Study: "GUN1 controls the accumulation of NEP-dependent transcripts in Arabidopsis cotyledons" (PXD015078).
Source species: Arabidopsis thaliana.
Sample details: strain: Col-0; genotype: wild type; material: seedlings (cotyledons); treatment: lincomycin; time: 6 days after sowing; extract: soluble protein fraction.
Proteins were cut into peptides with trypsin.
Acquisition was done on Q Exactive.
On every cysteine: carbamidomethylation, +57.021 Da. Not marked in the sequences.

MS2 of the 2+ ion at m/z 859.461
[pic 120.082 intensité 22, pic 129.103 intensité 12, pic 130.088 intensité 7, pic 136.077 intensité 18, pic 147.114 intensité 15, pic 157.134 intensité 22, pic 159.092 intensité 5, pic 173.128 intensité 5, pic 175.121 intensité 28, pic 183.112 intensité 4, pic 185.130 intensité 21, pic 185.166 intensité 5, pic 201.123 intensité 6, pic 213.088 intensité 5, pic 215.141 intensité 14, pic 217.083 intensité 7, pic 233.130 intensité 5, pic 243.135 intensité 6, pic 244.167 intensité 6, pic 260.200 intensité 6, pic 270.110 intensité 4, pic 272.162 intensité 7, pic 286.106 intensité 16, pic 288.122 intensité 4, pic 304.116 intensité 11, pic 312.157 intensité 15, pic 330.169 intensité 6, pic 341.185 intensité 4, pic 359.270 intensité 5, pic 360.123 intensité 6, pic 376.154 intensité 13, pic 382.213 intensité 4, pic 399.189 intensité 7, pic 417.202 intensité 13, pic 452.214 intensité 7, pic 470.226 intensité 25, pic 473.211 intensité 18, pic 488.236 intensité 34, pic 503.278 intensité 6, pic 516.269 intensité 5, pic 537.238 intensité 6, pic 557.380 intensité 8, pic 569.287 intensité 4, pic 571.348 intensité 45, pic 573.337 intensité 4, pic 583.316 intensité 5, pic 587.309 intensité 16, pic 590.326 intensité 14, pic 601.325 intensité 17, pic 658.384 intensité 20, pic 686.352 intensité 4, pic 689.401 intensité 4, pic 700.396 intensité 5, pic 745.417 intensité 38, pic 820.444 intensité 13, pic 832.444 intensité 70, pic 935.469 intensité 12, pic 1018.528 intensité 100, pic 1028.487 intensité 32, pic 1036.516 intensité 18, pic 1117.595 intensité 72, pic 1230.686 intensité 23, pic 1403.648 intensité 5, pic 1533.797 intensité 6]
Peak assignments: {"147.114": "y1", "260.200": "y2", "359.270": "y3", "571.348": "y5", "658.384": "y6", "745.417": "y7", "832.444": "y8", "1018.528": "y9", "1117.595": "y10", "1230.686": "y11", "1533.797": "y14", "185.130": "b2", "272.162": "b3", "488.236": "b5", "601.325": "b6", "700.396": "b7", "129.103": "y1-H2O", "130.088": "y1-NH3", "341.185": "b4-H2O", "470.226": "b5-H2O", "583.316": "b6-H2O", "157.134": "a2", "244.167": "a3", "173.128": "int LS-CO", "201.123": "int LS", "213.088": "int PD", "215.141": "int EI-CO", "217.083": "int SE", "243.135": "int EI", "286.106": "int SSE-H2O", "304.116": "int SSE", "312.157": "int PDV", "330.169": "int SEI", "399.189": "int SPDV", "417.202": "int LSSE", "159.092": "imm. W"}
Ranking:
- ALSSEIVWSSSPDVLK (99%)
Calculated mass: 1716.8934 Da
Explained intensity: 71%
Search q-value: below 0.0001